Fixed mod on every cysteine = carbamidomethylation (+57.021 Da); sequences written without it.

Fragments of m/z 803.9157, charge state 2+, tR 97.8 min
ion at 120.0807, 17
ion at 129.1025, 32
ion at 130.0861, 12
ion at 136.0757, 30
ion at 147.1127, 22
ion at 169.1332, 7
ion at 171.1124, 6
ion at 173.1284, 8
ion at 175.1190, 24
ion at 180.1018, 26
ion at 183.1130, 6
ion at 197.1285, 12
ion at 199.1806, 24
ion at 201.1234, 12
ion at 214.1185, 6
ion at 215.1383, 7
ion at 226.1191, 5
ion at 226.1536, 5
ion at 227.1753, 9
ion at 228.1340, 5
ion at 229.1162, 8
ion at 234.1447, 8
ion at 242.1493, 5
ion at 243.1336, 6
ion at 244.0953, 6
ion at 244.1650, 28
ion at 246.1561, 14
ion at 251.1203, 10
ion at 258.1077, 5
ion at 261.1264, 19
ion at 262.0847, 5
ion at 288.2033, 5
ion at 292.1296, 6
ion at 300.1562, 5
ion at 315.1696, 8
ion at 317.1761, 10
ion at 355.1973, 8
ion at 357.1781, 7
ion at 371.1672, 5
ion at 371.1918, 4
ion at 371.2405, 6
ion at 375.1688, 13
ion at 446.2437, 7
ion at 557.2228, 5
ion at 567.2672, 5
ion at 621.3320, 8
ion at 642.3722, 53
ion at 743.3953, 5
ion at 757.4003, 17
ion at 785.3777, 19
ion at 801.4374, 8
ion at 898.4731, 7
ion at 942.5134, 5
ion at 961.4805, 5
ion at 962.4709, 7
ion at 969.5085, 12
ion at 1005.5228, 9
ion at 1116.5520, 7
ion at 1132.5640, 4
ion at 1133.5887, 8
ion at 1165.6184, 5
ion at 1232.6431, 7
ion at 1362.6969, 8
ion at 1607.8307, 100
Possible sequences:
1. LM(ox)NVQYVEQLEPK - 90%
Mods: oxidation on M2
Chemical formula: C71H115N17O23S
Calculated mass: 1605.8072 Da
Precursor error: +6.0 ppm
Share of listed intensity explained: 29%
Backbone bonds with an ion: 7 of 12
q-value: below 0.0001
Species: Schistosoma mansoni
Stretches of unproven order: L1-M2, Y6-V7, E8-E11
Fragment assignments: 147.11 (y1 +K) | 244.17 (y2 +P) | 743.40 (y6) | 1005.52 (y8 +YV) | 1133.59 (y9 +Q) | 1232.64 (y10 +V) | 261.13 (b2 +LM(ox)) | 375.17 (b3 +N) | 129.10 (y1-H2O) | 130.09 (y1-NH3) | 226.15 (y2-H2O) | 355.20 (y3-H2O) | 1116.55 (y9-NH3) | 197.13 (b2-CH4SO) | 357.18 (VEQ internal) | 371.19 (EQL internal) | 136.08 (Imm-Y)

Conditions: Taxonomy: Schistosoma mansoni. Experimental condition: material: male head; time: adult, 45 days after mouse infection; sex: male. The digesting enzyme was trypsin.